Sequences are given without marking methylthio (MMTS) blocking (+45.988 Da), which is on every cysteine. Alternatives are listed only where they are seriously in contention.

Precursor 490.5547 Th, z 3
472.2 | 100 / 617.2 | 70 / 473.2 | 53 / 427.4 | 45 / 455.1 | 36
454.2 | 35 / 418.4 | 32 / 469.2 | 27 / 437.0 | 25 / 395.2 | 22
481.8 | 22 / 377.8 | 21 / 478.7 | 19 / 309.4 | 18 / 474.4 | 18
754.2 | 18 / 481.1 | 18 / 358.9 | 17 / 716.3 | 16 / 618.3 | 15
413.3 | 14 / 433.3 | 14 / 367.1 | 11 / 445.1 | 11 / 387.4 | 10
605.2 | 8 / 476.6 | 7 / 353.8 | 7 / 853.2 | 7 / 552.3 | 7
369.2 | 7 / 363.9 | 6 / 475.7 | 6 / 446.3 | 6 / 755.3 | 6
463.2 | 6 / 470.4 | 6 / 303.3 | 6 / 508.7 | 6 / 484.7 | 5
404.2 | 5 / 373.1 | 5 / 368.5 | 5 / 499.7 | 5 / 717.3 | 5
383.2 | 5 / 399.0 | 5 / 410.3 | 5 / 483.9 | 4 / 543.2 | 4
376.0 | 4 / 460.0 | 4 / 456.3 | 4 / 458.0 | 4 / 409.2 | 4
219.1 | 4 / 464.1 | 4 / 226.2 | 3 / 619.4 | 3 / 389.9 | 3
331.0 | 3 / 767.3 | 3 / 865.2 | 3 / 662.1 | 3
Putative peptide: M[Oxidation]KVETCVYSGYK
Match probability: 99%
Precursor mass error: +1.5 ppm | Bond coverage: 5 of 11 | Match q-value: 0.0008 | Protein: Large ribosomal subunit protein eL24 (rpl-24, O01868) | Order not shown by the fragments: M1-T5, G10-K12
Peak labels: y(6)^2 358.9, y(3) 367.1, b(6)^2 377.8, b(7)^2 427.4, y(7)^2 433.3, y(4) 454.2, b(8)^2 508.7, b(9)^2 552.3, b(5) 605.2, y(5) 617.2, y(5) 13C 618.3, y(6) 716.3, y(6) 13C 717.3, b(6) 754.2, b(6) 13C 755.3, b(7) 853.2, y(7) 865.2

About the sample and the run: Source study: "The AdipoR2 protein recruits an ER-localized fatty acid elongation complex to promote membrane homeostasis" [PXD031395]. Species listed for the study: Caenorhabditis elegans and Homo sapiens. The sample: material: whole worms; genotype: HA::PAQR-2 (endogenous tag); extract: anti-HA immunoprecipitate; method: Orbitrap Fusion, CID ion trap. The protease used was trypsin. The spectra were recorded with CID fragmentation. Low-resolution MS/MS; allow 0.5 m/z on fragment masses.